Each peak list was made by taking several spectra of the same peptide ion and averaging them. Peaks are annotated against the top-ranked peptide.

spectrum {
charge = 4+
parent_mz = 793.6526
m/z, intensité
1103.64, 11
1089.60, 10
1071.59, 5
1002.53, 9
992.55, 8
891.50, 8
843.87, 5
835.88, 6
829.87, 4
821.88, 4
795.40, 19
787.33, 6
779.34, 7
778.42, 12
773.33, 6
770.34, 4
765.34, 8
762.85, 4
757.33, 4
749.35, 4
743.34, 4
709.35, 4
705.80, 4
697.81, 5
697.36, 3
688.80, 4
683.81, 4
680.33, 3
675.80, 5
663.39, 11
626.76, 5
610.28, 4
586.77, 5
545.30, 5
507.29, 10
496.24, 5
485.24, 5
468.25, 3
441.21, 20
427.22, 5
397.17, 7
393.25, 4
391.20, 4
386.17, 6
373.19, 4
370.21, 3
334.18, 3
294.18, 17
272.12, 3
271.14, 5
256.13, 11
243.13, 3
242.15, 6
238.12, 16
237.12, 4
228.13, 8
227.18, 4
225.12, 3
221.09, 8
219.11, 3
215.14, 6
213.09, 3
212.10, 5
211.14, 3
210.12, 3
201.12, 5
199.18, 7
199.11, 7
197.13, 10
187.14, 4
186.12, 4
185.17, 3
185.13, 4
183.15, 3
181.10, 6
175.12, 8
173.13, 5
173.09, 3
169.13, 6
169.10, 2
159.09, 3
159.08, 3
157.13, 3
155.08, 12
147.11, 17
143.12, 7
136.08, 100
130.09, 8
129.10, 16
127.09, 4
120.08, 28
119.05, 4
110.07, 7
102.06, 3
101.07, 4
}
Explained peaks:
- 147.11: y1
- 294.18: y2
- 393.25: y3
- 197.13: y3++
- 507.29: y4
- 663.39: y6
- 778.42: y7
- 891.50: y8
- 992.55: y9
- 1089.60: y10
- 545.30: y10++
- 221.09: b2
- 334.18: b3
- 749.35: b7
- 129.10: y1-H2O
- 130.09: y1-NH3
- 1071.59: y10-H2O
- 697.36: y13-NH3++
- 127.09: GP-CO internal
- 155.08: GP internal
- 159.08: GT internal
- 173.09: TA internal
- 181.10: PT-H2O internal
- 187.14: TL-CO internal
- 199.11: PT internal
- 199.18: LL-CO internal
- 212.10: NP internal
- 213.09: PD internal
- 215.14: TL internal
- 225.12: LE-H2O internal
- 227.18: LL internal
- 243.13: LE internal
- 271.14: GVN internal
- 272.12: DGV internal
- 370.21: GVNV internal
- 386.17: DGVN internal
- 427.22: PTLD internal
- 102.06: immonium E
- 120.08: immonium F
- 136.08: immonium Y
Peptide: YGLETANPVGPDGTYLLGTYPTLDGVNVFK
Match confidence: strong
Modifications: none
Theoretical neutral mass: 3170.5812 Da
Bond coverage: 12 of 29
Stretches of unproven order: Y1-G2, E4-N7, P8-Y20, G25-V26

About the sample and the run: The sample was prepared from Escherichia coli. Which fragmentation method? HCD.